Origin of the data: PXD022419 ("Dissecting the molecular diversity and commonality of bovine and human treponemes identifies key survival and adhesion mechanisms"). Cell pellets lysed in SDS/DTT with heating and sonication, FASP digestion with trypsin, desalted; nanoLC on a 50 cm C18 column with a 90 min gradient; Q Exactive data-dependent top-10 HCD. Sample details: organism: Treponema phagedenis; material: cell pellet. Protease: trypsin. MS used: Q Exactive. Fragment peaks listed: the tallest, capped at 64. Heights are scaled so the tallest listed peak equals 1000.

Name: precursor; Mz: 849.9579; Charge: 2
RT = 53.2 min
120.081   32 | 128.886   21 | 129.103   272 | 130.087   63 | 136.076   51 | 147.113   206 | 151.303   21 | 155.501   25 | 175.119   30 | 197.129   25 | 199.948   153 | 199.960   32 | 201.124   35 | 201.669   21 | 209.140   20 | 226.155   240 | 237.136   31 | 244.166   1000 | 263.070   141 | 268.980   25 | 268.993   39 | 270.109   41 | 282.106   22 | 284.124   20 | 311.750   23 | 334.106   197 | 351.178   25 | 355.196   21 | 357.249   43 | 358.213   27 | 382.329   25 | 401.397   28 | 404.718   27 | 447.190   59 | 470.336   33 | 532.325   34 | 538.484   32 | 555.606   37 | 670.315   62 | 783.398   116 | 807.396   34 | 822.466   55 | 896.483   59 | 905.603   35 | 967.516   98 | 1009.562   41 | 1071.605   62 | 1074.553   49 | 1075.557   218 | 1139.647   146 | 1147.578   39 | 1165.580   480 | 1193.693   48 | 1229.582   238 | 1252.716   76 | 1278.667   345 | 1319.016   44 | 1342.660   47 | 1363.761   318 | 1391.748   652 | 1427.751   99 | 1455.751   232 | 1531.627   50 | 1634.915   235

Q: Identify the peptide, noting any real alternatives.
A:
- M(+15.99)DALITERPADLLPK | firm

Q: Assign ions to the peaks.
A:
244.166 → y2
1391.748 → b13-CH4SO
1165.580 → b11-CH4SO
1278.667 → b12-CH4SO
129.103 → y1-H2O
226.155 → y2-H2O
1229.582 → b11
1455.751 → b13
147.113 → y1
334.106 → b3
1139.647 → y10
263.070 → b2
1427.751 → a13
1252.716 → y11
130.087 → y1-NH3
447.190 → b4
1342.660 → b12
357.249 → y3
270.109 → b3-CH4SO
470.336 → y4
284.124 → int. PAD

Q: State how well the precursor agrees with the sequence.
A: We calculate m/z 849.9584, so the error is -0.6 ppm.